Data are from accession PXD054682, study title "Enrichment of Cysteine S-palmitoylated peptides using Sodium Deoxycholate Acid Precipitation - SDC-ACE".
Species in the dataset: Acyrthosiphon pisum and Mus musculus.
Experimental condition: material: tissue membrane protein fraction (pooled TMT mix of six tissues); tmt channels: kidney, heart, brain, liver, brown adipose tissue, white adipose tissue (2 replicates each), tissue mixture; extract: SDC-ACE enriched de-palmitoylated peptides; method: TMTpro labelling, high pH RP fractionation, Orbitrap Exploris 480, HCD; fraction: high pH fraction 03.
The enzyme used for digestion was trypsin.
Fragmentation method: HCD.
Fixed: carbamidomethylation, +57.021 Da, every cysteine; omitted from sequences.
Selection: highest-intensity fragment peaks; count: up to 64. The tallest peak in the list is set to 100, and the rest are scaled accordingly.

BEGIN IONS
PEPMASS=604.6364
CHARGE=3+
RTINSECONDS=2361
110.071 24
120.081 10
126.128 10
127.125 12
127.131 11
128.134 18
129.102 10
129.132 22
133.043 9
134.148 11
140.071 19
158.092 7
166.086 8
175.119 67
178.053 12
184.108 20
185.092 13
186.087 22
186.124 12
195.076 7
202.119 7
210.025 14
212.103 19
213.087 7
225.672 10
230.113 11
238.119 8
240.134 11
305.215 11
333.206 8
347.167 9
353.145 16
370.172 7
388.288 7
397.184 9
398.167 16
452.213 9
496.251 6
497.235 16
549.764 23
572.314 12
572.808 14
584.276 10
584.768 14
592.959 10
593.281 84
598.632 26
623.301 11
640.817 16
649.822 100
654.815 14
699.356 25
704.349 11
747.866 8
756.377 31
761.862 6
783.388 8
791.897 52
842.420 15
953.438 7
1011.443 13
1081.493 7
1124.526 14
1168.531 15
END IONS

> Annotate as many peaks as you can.
  110.071 imm. H
  133.043 imm. C(cam)
  158.092 y1-NH3
  175.119 y1
  186.087 int. AN
  202.119 a2
  212.103 b2-H2O
  213.087 b2-NH3
  230.113 b2
  347.167 y3
  397.184 b4-H2O
  398.167 b4-NH3
  496.251 b5-H2O
  497.235 b5-NH3
  549.764 y10^2
  584.276 y11-H2O^2
  584.768 y11-NH3^2
  593.281 y11^2
  598.632 precursor-H2O^3
  623.301 y5-NH3
  640.817 y12-H2O^2
  649.822 y12^2
  699.356 y13^2
  747.866 y14-NH3^2
  756.377 y14^2
  783.388 y15-NH3^2
  791.897 y15^2
  953.438 y8-NH3
  1081.493 y10-NH3
  1168.531 y11-NH3

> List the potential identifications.
- QTANVLSGACGLHRGDR - high

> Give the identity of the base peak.
m/z 649.822 = y12^2; the last 12 residues (LSGACGLHRGDR), charge 2+.

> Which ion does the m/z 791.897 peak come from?
At m/z 791.897: y15^2, corresponding to the last 15 residues (ANVLSGACGLHRGDR), charge 2+.

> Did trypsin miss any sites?
It contains 1, located after R14.